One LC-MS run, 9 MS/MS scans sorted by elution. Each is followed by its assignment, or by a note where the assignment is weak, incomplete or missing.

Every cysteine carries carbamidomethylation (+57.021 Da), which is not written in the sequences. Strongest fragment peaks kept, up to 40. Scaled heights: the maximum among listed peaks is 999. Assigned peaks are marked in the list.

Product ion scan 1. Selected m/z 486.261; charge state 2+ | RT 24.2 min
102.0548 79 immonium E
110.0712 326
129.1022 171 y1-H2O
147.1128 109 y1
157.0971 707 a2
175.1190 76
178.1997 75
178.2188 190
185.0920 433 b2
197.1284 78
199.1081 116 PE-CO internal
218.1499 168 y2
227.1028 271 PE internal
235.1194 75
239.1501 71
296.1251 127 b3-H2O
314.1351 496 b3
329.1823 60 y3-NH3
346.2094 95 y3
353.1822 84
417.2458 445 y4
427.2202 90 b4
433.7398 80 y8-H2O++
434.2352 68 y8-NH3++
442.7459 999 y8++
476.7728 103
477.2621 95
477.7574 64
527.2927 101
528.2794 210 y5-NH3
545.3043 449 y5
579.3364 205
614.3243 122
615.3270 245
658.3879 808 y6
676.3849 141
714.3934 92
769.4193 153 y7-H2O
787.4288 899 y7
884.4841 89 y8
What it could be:
* SPELQAQAK (confidence 0.99)
PTMs: none; Molecular formula: C41H70N12O15; Backbone bonds with an ion: 8 of 8

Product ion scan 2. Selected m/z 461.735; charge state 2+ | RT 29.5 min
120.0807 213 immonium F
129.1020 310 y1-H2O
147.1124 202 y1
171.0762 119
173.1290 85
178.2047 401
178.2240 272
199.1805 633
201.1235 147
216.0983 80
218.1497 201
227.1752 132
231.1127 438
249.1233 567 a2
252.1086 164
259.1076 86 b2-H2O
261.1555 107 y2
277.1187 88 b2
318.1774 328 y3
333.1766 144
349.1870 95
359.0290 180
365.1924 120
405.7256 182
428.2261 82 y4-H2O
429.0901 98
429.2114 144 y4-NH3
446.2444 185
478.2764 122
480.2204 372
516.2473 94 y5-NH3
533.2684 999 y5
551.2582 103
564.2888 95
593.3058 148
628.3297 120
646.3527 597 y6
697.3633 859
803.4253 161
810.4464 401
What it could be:
* EFLSQGNK (confidence 0.99)
PTMs: none; Molecular formula: C40H63N11O14; Backbone bonds with an ion: 5 of 7; Species: Macaca mulatta
Apparently also in the isolation window: ILGGHLDAK (2+), giving y2 (218.1497) | b2 (227.1752) | y3 (333.1766) | b5 (478.2764) | y7 (697.3633) | y8 (810.4464)

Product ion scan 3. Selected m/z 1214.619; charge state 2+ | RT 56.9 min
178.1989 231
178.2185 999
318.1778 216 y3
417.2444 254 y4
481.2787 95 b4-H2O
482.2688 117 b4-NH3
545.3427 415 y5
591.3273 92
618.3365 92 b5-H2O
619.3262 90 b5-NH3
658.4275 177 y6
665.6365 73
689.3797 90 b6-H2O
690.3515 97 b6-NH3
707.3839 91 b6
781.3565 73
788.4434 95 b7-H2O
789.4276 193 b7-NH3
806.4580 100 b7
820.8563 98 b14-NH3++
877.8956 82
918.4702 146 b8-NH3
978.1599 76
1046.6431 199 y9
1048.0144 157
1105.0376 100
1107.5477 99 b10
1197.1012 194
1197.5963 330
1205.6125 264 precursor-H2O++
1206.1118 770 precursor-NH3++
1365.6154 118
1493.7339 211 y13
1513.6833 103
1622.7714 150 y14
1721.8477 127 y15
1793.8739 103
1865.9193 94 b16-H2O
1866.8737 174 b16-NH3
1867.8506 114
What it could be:
* QLKEHAVEGDCDFQLLKVNGK (confidence 0.90)
PTMs: only the fixed ones; Molecular formula: C105H170N30O34S; Backbone bonds with an ion: 9 of 20

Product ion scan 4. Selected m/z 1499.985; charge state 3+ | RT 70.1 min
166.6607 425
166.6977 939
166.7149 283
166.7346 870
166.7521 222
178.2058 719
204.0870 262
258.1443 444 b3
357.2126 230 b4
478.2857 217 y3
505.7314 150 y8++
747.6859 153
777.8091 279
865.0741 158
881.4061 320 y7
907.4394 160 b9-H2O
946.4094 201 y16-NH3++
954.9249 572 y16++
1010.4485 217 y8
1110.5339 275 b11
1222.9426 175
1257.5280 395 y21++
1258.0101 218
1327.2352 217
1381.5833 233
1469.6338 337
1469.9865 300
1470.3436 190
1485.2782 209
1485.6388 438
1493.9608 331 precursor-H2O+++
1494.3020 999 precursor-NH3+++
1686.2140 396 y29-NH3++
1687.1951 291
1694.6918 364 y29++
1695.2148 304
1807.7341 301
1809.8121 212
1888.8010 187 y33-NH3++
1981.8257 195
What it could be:
* SVAVYGQYGGQPCVGNAFETQSCEPTRGCPTEEGCGERFR (confidence 0.60)

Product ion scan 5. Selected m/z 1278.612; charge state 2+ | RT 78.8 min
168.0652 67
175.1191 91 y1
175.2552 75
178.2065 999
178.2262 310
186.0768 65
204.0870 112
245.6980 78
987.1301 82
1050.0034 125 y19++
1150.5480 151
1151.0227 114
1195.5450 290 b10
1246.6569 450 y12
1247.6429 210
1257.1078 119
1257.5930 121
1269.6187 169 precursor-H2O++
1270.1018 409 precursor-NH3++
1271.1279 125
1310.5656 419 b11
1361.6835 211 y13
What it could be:
* KEAESFMRTDDIGTASGWGLTQR (confidence 0.60)

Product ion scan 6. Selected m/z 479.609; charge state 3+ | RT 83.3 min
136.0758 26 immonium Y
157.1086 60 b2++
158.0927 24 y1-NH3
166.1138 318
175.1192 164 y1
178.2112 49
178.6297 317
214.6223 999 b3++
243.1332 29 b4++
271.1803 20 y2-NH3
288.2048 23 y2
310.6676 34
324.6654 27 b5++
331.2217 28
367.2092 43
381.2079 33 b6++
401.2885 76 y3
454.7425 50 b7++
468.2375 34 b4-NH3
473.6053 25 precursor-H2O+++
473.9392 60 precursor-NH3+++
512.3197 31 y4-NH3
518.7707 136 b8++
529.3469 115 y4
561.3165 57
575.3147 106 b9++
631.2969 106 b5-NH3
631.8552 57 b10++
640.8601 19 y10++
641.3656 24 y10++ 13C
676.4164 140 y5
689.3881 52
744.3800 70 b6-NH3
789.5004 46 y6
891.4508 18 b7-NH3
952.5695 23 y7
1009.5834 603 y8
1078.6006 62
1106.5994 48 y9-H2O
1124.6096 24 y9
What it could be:
* RRDGYLFQLLR (confidence 0.99)
PTMs: none; Molecular formula: C65H105N21O16; Backbone bonds with an ion: 10 of 10

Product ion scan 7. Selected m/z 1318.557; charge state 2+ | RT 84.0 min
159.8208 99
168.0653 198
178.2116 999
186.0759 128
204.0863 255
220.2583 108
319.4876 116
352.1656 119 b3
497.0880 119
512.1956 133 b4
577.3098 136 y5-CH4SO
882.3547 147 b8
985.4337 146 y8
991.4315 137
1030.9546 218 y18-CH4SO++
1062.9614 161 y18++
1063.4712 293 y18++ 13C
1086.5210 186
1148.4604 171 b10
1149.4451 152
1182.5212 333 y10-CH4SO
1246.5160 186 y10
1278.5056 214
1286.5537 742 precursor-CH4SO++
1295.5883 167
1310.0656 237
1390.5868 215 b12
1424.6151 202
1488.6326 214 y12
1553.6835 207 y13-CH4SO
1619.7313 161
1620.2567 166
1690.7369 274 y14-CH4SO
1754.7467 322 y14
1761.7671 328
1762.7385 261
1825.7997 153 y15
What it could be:
* FGFCPMAAHEEICTTNEGVM[Oxidation]YR (confidence 0.90)
PTMs: oxidation on M20; Molecular formula: C112H166N30O36S4; Backbone bonds with an ion: 7 of 21; Species: Macaca mulatta

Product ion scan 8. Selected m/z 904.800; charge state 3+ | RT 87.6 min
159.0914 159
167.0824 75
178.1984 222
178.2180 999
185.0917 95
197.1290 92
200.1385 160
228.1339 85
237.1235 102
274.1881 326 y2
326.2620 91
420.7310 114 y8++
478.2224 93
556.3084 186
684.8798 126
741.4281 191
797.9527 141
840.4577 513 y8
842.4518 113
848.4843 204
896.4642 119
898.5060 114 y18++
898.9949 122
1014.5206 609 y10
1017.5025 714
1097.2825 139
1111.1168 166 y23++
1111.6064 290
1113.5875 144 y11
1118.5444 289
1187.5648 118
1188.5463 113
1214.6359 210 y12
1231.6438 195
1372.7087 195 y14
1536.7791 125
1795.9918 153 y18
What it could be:
* EMSGSPASGIPVKVSATVSSPGSVPEVR (confidence 0.90)
PTMs: none; Molecular formula: C115H194N32O41S; Backbone bonds with an ion: 8 of 27

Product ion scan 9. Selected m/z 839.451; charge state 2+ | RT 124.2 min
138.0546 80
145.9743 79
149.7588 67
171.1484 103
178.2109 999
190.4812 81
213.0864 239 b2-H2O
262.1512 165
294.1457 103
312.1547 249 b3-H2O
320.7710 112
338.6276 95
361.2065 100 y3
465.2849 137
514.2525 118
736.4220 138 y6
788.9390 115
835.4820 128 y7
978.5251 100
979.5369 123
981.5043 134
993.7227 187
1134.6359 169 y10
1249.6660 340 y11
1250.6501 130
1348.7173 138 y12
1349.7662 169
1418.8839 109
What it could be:
* ETVVDGELVVLYDVK (confidence 0.90)
PTMs: none; Molecular formula: C76H124N16O26; Backbone bonds with an ion: 6 of 14

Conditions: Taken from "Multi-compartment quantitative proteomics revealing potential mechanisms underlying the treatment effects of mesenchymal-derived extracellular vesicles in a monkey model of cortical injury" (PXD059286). Sample origin: Macaca mulatta. Sample details: material: depleted plasma; health: cortical injury of primary motor cortex; time: 14 days after injury (before second infusion). Protein digestion was performed with trypsin. Acquisition details: instrument Orbitrap Fusion Lumos, fragmentation HCD.